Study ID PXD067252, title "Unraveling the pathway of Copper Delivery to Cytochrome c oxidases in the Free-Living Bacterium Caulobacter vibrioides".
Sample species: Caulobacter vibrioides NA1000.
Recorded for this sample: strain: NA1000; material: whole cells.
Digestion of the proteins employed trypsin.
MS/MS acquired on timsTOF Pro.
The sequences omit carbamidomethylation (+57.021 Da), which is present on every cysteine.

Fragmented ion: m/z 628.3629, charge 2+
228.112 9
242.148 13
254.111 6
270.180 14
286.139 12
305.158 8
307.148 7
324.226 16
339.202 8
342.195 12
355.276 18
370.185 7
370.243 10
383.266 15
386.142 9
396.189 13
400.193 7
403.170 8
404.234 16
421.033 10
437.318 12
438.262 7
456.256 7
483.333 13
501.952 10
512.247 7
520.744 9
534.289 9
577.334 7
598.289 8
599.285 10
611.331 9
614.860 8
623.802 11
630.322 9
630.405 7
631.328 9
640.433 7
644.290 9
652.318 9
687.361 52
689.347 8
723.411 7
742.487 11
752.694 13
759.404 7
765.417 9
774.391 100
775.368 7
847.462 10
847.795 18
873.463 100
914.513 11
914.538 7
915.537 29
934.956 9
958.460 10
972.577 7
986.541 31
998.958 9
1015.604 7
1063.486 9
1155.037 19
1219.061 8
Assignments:
- 687.361: y6
- 774.391: y7
- 873.463: y8
- 986.541: y9
- 270.180: b3
- 383.266: b4
- 723.411: b8-NH3
Candidate: LGVLVSGNPLMR
Confidence: 0.90
Molecular formula: C55H98N16O15S; Precursor error: -0.5 ppm; Intensity explained: 36%; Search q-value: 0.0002; Protein match: Cyclopropane-fatty-acyl-phospholipid synthase (CCNA_01494, A0A0H3C6R6); Protein positions: 113-124; Observed mass: 1254.711 Da